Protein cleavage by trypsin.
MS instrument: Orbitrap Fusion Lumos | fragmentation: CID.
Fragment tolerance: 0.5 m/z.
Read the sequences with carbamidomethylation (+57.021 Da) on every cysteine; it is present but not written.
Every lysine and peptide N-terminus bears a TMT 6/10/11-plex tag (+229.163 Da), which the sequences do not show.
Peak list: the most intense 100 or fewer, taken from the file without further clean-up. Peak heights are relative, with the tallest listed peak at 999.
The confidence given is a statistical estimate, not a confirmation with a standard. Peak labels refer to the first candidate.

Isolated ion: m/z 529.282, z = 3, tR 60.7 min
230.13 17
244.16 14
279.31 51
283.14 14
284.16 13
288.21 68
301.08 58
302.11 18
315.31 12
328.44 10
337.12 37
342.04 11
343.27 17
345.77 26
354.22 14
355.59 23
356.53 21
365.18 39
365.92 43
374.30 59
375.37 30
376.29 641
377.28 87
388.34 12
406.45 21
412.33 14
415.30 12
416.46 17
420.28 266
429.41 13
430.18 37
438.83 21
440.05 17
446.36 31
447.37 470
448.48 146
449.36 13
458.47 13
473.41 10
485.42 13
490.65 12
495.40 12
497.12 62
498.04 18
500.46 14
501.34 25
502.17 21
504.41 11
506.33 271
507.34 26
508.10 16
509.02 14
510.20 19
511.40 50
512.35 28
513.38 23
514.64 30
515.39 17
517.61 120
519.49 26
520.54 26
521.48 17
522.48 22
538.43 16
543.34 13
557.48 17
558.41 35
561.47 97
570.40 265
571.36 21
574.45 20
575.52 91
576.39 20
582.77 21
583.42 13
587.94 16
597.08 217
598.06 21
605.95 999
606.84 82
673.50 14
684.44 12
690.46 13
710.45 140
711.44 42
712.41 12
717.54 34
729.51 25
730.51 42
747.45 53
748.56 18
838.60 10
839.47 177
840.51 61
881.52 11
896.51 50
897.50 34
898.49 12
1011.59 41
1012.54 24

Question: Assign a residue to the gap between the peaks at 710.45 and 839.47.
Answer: The residue matching the gap of 129.02 is glutamate (E), residue mass 129.04.

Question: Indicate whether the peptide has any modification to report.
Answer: Yes, oxidation on M3.

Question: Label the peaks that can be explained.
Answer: 376.29 is y1 | 447.37 is y2 | 575.52 is y3 | 288.21 is y3^2 | 345.77 is y4^2 | 747.45 is y5 | 374.30 is y5^2 | 438.83 is y6^2 | 710.45 is b4 | 839.47 is b5 | 420.28 is b5^2 | 896.51 is b6 | 1011.59 is b7 | 506.33 is b7^2 | 570.40 is b8^2 | 605.95 is b9^2 | 558.41 is y3-NH3 | 561.47 is b8-H2O^2 | 597.08 is b9-H2O^2 or y9^2 | 377.28 is y1 M+1 | 448.48 is y2 M+1 | 576.39 is y3 M+1 | 711.44 is b4 M+1 | 748.56 is y5 M+1 | 840.51 is b5 M+1 | 897.50 is b6 M+1 | 1012.54 is b7 M+1

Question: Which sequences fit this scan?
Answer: YGM[+15.9949]LEGDQAK 0.99

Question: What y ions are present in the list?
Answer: y1, y2, y3, y4, y5 and y6.

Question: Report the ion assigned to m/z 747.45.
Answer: Assignment for m/z 747.45: y5, i.e. the last 5 residues (GDQAK), charge 1+.

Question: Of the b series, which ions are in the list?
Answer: b4, b5, b6, b7, b8 and b9.

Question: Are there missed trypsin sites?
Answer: Missed sites: 0.